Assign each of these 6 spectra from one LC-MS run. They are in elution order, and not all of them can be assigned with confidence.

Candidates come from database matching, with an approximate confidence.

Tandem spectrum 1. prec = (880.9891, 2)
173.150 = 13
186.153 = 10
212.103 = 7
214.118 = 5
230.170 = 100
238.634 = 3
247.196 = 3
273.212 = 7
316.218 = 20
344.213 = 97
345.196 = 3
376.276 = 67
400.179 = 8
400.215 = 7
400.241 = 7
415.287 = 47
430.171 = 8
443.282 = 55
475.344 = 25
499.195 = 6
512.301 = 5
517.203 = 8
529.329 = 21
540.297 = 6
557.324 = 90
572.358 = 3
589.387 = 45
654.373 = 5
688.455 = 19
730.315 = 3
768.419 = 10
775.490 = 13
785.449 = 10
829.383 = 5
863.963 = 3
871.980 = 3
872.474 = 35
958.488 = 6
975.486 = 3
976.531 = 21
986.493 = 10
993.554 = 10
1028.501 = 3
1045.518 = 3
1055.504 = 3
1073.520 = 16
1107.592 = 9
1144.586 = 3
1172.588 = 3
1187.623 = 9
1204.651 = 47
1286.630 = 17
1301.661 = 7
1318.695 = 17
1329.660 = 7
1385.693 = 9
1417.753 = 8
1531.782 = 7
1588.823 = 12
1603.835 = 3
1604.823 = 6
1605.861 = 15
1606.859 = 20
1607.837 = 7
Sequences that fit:
- [TMT6plex]-NVNPNW[Dioxidation]SVNVK[TMT6plex] (90%)
Calculated mass: 1759.9623 Da
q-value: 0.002
What each peak is:
173.150 = 13 "unknown"
186.153 = 10 "unknown"
212.103 = 7 "internal NP"
214.118 = 5 "internal VN"
230.170 = 100 "whole tag"
238.634 = 3 "unknown"
247.196 = 3 "unknown"
273.212 = 7 "unknown"
316.218 = 20 "a1"
344.213 = 97 "b1"
345.196 = 3 "unknown"
376.276 = 67 "y1"
400.179 = 8 "unknown"
400.215 = 7 "unknown"
400.241 = 7 "unknown"
415.287 = 47 "a2"
430.171 = 8 "internal PNW[Dioxidation]"
443.282 = 55 "b2"
475.344 = 25 "y2"
499.195 = 6 "unknown"
512.301 = 5 "unknown"
517.203 = 8 "internal PNW[Dioxidation]S"
529.329 = 21 "a3"
540.297 = 6 "b3-NH3"
557.324 = 90 "b3"
572.358 = 3 "y3-NH3"
589.387 = 45 "y3"
654.373 = 5 "b4"
688.455 = 19 "y4"
730.315 = 3 "internal PNW[Dioxidation]SVN"
768.419 = 10 "b5"
775.490 = 13 "y5"
785.449 = 10 "unknown"
829.383 = 5 "unknown"
863.963 = 3 "unknown"
871.980 = 3 "p-H2O^2"
872.474 = 35 "p-NH3^2"
958.488 = 6 "a6"
975.486 = 3 "unknown"
976.531 = 21 "y6-NH3"
986.493 = 10 "b6"
993.554 = 10 "y6"
1028.501 = 3 "unknown"
1045.518 = 3 "unknown"
1055.504 = 3 "b7-H2O"
1073.520 = 16 "b7"
1107.592 = 9 "y7"
1144.586 = 3 "unknown"
1172.588 = 3 "b8"
1187.623 = 9 "y8-NH3"
1204.651 = 47 "y8"
1286.630 = 17 "b9"
1301.661 = 7 "y9-NH3"
1318.695 = 17 "y9"
1329.660 = 7 "unknown"
1385.693 = 9 "b10"
1417.753 = 8 "y10"
1531.782 = 7 "unknown"
1588.823 = 12 "unknown"
1603.835 = 3 "unknown"
1604.823 = 6 "unknown"
1605.861 = 15 "unknown"
1606.859 = 20 "unknown"
1607.837 = 7 "unknown"

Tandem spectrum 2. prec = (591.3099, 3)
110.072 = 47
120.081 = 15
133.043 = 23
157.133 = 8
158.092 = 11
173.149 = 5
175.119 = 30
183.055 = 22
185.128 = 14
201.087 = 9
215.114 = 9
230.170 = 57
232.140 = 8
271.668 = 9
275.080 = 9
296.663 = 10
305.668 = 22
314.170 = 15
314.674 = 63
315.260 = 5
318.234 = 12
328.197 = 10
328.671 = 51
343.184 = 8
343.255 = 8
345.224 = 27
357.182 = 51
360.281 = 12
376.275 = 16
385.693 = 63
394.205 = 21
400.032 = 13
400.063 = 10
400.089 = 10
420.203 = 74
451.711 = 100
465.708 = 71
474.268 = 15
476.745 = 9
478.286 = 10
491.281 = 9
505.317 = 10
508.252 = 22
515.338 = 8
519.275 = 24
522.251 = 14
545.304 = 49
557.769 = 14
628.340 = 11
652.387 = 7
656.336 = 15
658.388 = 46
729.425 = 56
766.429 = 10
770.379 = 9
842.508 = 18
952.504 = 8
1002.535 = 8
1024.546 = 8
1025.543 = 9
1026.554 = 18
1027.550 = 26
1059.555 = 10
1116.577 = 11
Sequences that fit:
- [TMT6plex]-AW[Dioxidation]HGGC[Carbamidomethyl]LALAELGR (90%)
Calculated mass: 1770.9038 Da
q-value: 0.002
What each peak is:
110.072 = 47 "imm H"
120.081 = 15 "unknown"
133.043 = 23 "imm C(cam)"
157.133 = 8 "internal LA-CO"
158.092 = 11 "y1-NH3"
173.149 = 5 "unknown"
175.119 = 30 "y1"
183.055 = 22 "unknown"
185.128 = 14 "internal LA"
201.087 = 9 "internal AE"
215.114 = 9 "y2-NH3"
230.170 = 57 "whole tag"
232.140 = 8 "y2"
271.668 = 9 "unknown"
275.080 = 9 "internal GGC[Carbamidomethyl]"
296.663 = 10 "unknown"
305.668 = 22 "unknown"
314.170 = 15 "internal LAE"
314.674 = 63 "unknown"
315.260 = 5 "unknown"
318.234 = 12 "unknown"
328.197 = 10 "y3-NH3"
328.671 = 51 "b3^2"
343.184 = 8 "unknown"
343.255 = 8 "unknown"
345.224 = 27 "y3"
357.182 = 51 "b4^2"
360.281 = 12 "unknown"
376.275 = 16 "unknown"
385.693 = 63 "b5^2"
394.205 = 21 "unknown"
400.032 = 13 "unknown"
400.063 = 10 "unknown"
400.089 = 10 "unknown"
420.203 = 74 "unknown"
451.711 = 100 "unknown"
465.708 = 71 "b6^2"
474.268 = 15 "y4"
476.745 = 9 "unknown"
478.286 = 10 "unknown"
491.281 = 9 "a2"
505.317 = 10 "unknown"
508.252 = 22 "unknown"
515.338 = 8 "unknown"
519.275 = 24 "b2"
522.251 = 14 "b7^2"
545.304 = 49 "y5"
557.769 = 14 "b8^2"
628.340 = 11 "a3"
652.387 = 7 "unknown"
656.336 = 15 "b3"
658.388 = 46 "y6"
729.425 = 56 "y7"
766.429 = 10 "unknown"
770.379 = 9 "b5"
842.508 = 18 "y8"
952.504 = 8 "unknown"
1002.535 = 8 "y9"
1024.546 = 8 "unknown"
1025.543 = 9 "unknown"
1026.554 = 18 "unknown"
1027.550 = 26 "unknown"
1059.555 = 10 "y10"
1116.577 = 11 "y11"

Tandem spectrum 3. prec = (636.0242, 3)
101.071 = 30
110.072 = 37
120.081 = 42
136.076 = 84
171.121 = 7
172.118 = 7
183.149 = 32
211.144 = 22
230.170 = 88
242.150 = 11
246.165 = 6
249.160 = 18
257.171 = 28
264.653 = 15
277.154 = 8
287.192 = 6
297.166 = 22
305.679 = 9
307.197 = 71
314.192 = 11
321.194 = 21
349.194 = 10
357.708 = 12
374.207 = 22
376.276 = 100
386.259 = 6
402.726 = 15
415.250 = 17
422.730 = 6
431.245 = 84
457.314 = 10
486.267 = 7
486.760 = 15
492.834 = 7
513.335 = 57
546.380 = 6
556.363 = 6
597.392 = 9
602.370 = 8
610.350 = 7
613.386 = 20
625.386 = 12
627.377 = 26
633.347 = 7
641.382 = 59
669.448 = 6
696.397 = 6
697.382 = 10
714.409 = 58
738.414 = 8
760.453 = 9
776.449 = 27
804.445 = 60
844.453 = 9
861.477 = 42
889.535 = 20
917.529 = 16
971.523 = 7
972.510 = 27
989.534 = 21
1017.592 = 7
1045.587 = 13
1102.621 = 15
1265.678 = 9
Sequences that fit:
- [TMT6plex]-GQP[Oxidation]IYIQFSNHK[TMT6plex] (65%)
- anything else (35%)
What each peak is:
101.071 = 30 "imm Q"
110.072 = 37 "imm H"
120.081 = 42 "imm F"
136.076 = 84 "imm Y"
171.121 = 7 "unknown"
172.118 = 7 "unknown"
183.149 = 32 "unknown"
211.144 = 22 "unknown"
230.170 = 88 "whole tag"
242.150 = 11 "internal IQ"
246.165 = 6 "unknown"
249.160 = 18 "internal IY-CO"
257.171 = 28 "y2^2"
264.653 = 15 "unknown"
277.154 = 8 "internal IY"
287.192 = 6 "b1"
297.166 = 22 "unknown"
305.679 = 9 "y3-NH3^2"
307.197 = 71 "unknown"
314.192 = 11 "y3^2"
321.194 = 21 "unknown"
349.194 = 10 "y4-NH3^2"
357.708 = 12 "y4^2"
374.207 = 22 "unknown"
376.276 = 100 "y1"
386.259 = 6 "unknown"
402.726 = 15 "unknown"
415.250 = 17 "b2"
422.730 = 6 "y5-NH3^2"
431.245 = 84 "y5^2"
457.314 = 10 "unknown"
486.267 = 7 "y6-H2O^2"
486.760 = 15 "y6-NH3^2"
492.834 = 7 "unknown"
513.335 = 57 "y2"
546.380 = 6 "unknown"
556.363 = 6 "unknown"
597.392 = 9 "unknown"
602.370 = 8 "unknown"
610.350 = 7 "y3-NH3"
613.386 = 20 "a4"
625.386 = 12 "unknown"
627.377 = 26 "y3"
633.347 = 7 "y8^2"
641.382 = 59 "b4"
669.448 = 6 "unknown"
696.397 = 6 "y4-H2O"
697.382 = 10 "y4-NH3"
714.409 = 58 "y4"
738.414 = 8 "unknown"
760.453 = 9 "unknown"
776.449 = 27 "a5"
804.445 = 60 "b5"
844.453 = 9 "y5-NH3"
861.477 = 42 "y5"
889.535 = 20 "a6"
917.529 = 16 "b6"
971.523 = 7 "y6-H2O"
972.510 = 27 "y6-NH3"
989.534 = 21 "y6"
1017.592 = 7 "a7"
1045.587 = 13 "b7"
1102.621 = 15 "y7"
1265.678 = 9 "y8"

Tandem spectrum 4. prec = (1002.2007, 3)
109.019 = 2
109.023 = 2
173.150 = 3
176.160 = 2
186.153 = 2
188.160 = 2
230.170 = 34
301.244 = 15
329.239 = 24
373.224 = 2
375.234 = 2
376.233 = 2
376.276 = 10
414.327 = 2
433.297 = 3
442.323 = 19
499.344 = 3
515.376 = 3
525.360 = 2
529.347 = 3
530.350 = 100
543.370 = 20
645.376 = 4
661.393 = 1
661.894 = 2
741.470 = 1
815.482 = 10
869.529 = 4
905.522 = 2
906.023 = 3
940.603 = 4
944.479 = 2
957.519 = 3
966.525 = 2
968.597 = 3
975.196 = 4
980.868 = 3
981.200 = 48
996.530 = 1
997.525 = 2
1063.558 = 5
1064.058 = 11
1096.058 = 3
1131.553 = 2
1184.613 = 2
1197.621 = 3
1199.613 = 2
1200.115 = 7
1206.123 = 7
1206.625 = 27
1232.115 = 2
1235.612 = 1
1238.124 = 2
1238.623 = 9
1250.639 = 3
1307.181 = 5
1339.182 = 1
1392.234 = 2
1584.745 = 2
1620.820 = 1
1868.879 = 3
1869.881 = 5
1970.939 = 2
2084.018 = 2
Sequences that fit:
- [TMT6plex]-VLTPTQVM[Oxidation]NRPSSISW[Dioxidation]DGLDPGK[TMT6plex] (75%)
- [TMT6plex]-VLTPTQVMNRP[Oxidation]SSISW[Dioxidation]DGLDPGK[TMT6plex] (10%)
- anything else (15%)
Localization is not certain.
Protein match: Phosphatidylethanolamine-binding protein 1 (Pebp1, P31044)
Position in protein: 40-62
Protein's organism: Rattus norvegicus
What each peak is under the best match:
109.019 = 2 "unknown"
109.023 = 2 "unknown"
173.150 = 3 "unknown"
176.160 = 2 "unknown"
186.153 = 2 "unknown"
188.160 = 2 "unknown"
230.170 = 34 "whole tag"
301.244 = 15 "a1"
329.239 = 24 "b1"
373.224 = 2 "unknown"
375.234 = 2 "unknown"
376.233 = 2 "unknown"
376.276 = 10 "y1"
414.327 = 2 "a2"
433.297 = 3 "y2"
442.323 = 19 "b2"
499.344 = 3 "unknown"
515.376 = 3 "a3"
525.360 = 2 "b3-H2O"
529.347 = 3 "unknown"
530.350 = 100 "y3"
543.370 = 20 "b3"
645.376 = 4 "y4"
661.393 = 1 "unknown"
661.894 = 2 "unknown"
741.470 = 1 "b5"
815.482 = 10 "y6"
869.529 = 4 "b6"
905.522 = 2 "unknown"
906.023 = 3 "unknown"
940.603 = 4 "a7"
944.479 = 2 "unknown"
957.519 = 3 "unknown"
966.525 = 2 "unknown"
968.597 = 3 "b7"
975.196 = 4 "unknown"
980.868 = 3 "p-CH4SO^3"
981.200 = 48 "unknown"
996.530 = 1 "p-NH3^3"
997.525 = 2 "unknown"
1063.558 = 5 "unknown"
1064.058 = 11 "unknown"
1096.058 = 3 "unknown"
1131.553 = 2 "y8-NH3"
1184.613 = 2 "unknown"
1197.621 = 3 "unknown"
1199.613 = 2 "unknown"
1200.115 = 7 "unknown"
1206.123 = 7 "unknown"
1206.625 = 27 "unknown"
1232.115 = 2 "unknown"
1235.612 = 1 "y9"
1238.124 = 2 "b20^2"
1238.623 = 9 "unknown"
1250.639 = 3 "unknown"
1307.181 = 5 "unknown"
1339.182 = 1 "unknown"
1392.234 = 2 "unknown"
1584.745 = 2 "unknown"
1620.820 = 1 "unknown"
1868.879 = 3 "unknown"
1869.881 = 5 "unknown"
1970.939 = 2 "unknown"
2084.018 = 2 "unknown"

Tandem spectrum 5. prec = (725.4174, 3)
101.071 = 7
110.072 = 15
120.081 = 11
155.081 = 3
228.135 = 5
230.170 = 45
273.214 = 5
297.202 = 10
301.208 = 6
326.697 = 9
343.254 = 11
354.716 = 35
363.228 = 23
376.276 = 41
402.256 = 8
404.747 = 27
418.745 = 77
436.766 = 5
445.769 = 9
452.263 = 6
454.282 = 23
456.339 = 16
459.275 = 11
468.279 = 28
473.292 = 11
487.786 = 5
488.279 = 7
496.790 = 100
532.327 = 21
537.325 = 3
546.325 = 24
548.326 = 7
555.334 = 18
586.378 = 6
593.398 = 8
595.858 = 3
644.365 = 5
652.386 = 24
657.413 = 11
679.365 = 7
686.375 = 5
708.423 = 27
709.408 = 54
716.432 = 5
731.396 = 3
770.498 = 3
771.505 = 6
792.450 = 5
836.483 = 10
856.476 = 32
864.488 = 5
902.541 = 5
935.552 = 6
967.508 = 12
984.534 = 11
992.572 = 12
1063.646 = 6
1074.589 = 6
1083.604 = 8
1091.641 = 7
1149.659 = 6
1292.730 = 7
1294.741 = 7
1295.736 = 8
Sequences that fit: unassigned

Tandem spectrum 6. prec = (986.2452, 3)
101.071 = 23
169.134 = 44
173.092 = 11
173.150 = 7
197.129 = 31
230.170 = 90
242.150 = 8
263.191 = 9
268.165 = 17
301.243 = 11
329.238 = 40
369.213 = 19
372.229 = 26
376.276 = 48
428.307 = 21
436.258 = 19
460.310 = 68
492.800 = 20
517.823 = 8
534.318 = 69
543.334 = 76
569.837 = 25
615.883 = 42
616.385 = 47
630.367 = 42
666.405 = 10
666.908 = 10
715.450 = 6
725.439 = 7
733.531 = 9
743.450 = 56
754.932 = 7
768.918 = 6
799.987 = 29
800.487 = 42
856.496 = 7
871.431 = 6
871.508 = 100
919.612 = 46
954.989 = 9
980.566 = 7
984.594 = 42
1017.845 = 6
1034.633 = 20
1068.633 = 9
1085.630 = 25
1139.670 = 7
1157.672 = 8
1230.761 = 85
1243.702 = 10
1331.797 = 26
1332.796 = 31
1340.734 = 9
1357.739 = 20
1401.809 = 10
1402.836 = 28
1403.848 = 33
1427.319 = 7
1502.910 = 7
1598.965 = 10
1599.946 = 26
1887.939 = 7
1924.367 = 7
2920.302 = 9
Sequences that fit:
- [TMT6plex]-VVDSLQLTASNPVATPVDWK[TMT6plex]K[TMT6plex] at M+1 (99%)
Calculated mass: 2954.7049 Da
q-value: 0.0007
Protein match: Peroxiredoxin-6 (Prdx6, O35244)
Position in protein: 163-183
Protein's organism: Rattus norvegicus
What each peak is:
101.071 = 23 "imm Q"
169.134 = 44 "internal PV-CO"
173.092 = 11 "internal TA"
173.150 = 7 "unknown"
197.129 = 31 "internal PV"
230.170 = 90 "whole tag"
242.150 = 8 "internal LQ"
263.191 = 9 "unknown"
268.165 = 17 "internal PVA"
301.243 = 11 "a1"
329.238 = 40 "b1"
369.213 = 19 "internal PVAT"
372.229 = 26 "unknown"
376.276 = 48 "y1"
428.307 = 21 "b2"
436.258 = 19 "unknown"
460.310 = 68 "y3^2"
492.800 = 20 "unknown"
517.823 = 8 "y4^2"
534.318 = 69 "unknown"
543.334 = 76 "b3"
569.837 = 25 "unknown"
615.883 = 42 "y6^2"
616.385 = 47 "y6^2+i"
630.367 = 42 "b4"
666.405 = 10 "y7^2"
666.908 = 10 "y7^2+i"
715.450 = 6 "a5"
725.439 = 7 "b5-H2O"
733.531 = 9 "y2"
743.450 = 56 "b5"
754.932 = 7 "unknown"
768.918 = 6 "unknown"
799.987 = 29 "y10^2"
800.487 = 42 "y10^2+i"
856.496 = 7 "unknown"
871.431 = 6 "unknown"
871.508 = 100 "b6"
919.612 = 46 "y3"
954.989 = 9 "unknown"
980.566 = 7 "unknown"
984.594 = 42 "b7"
1017.845 = 6 "unknown"
1034.633 = 20 "y4"
1068.633 = 9 "unknown"
1085.630 = 25 "b8"
1139.670 = 7 "unknown"
1157.672 = 8 "unknown"
1230.761 = 85 "y6"
1243.702 = 10 "b10"
1331.797 = 26 "y7"
1332.796 = 31 "y7+i"
1340.734 = 9 "b11-NH3"
1357.739 = 20 "b11"
1401.809 = 10 "unknown"
1402.836 = 28 "y8"
1403.848 = 33 "y8+i"
1427.319 = 7 "unknown"
1502.910 = 7 "unknown"
1598.965 = 10 "y10"
1599.946 = 26 "unknown"
1887.939 = 7 "unknown"
1924.367 = 7 "unknown"
2920.302 = 9 "unknown"

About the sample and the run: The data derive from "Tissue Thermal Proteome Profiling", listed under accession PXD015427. The biological source of the sample is Rattus norvegicus. Heated tissue or blood lysates processed with modified SP3, trypsin digestion, TMT10 labelling; shotgun LC-MS/MS on Q Exactive and Orbitrap Fusion Lumos. Proteins were subjected to digestion with trypsin. The technique used to fragment the peptides was HCD.